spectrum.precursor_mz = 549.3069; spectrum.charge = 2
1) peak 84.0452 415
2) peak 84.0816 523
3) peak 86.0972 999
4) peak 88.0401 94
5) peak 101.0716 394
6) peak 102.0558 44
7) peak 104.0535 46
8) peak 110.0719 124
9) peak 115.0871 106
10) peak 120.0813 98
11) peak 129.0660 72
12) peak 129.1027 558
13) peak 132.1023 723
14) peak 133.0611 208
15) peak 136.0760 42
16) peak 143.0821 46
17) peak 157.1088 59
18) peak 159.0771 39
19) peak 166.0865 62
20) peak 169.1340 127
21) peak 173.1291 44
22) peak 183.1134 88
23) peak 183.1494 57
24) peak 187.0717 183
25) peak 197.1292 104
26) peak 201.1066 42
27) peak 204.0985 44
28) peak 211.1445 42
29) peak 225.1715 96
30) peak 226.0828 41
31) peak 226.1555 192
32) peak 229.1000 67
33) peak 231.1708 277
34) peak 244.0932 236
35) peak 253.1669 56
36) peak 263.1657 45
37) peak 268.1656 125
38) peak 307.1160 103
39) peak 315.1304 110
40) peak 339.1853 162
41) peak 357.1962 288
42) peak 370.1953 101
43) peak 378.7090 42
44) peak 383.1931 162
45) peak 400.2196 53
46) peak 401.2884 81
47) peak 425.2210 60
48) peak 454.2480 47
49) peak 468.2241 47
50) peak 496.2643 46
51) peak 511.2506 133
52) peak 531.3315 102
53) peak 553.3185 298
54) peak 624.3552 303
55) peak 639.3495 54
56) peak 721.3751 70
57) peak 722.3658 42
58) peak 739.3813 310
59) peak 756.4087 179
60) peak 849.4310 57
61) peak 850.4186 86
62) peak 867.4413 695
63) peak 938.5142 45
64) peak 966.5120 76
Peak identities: 132.1023 is y1 | 231.1708 is y2 | 226.1555 is b2 | 357.1962 is b3 | 454.2480 is b4 | 553.3185 is b5 | 624.3552 is b6 | 739.3813 is b7 | 370.1953 is b7^2 | 867.4413 is b8 | 966.5120 is b9 | 339.1853 is b3-H2O | 721.3751 is b7-H2O | 849.4310 is b8-H2O | 850.4186 is b8-NH3 | 425.2210 is b8-H2O^2 | 938.5142 is a9 | 159.0771 is int. AD-CO | 169.1340 is int. PV-CO | 187.0717 is int. AD | 197.1292 is int. PV | 201.1066 is int. PM-CO | 229.1000 is int. PM | 244.0932 is int. DQ | 268.1656 is int. PVA | 315.1304 is int. ADQ | 383.1931 is int. PVAD | 511.2506 is int. PVADQ | 84.0452 is immonium Q-NH3 | 84.0816 is immonium K-NH3 | 86.0972 is immonium L/I | 88.0401 is immonium D | 101.0716 is immonium Q | 104.0535 is immonium M
Likeliest peptide: KPMPVADQVL (prob. 99%)
Mods: none
Molecular formula: C49H84N12O14S
Calculated monoisotopic mass: 1096.5951 Da
Precursor mass error: +3.8 ppm
Bond coverage: 8 of 9
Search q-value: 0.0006
Species: Nitrospira moscoviensis

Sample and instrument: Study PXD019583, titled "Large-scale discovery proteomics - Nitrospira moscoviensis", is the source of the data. Sample from Nitrospira moscoviensis. Digestion of the proteins employed chymotrypsin. Instrument | Q Exactive.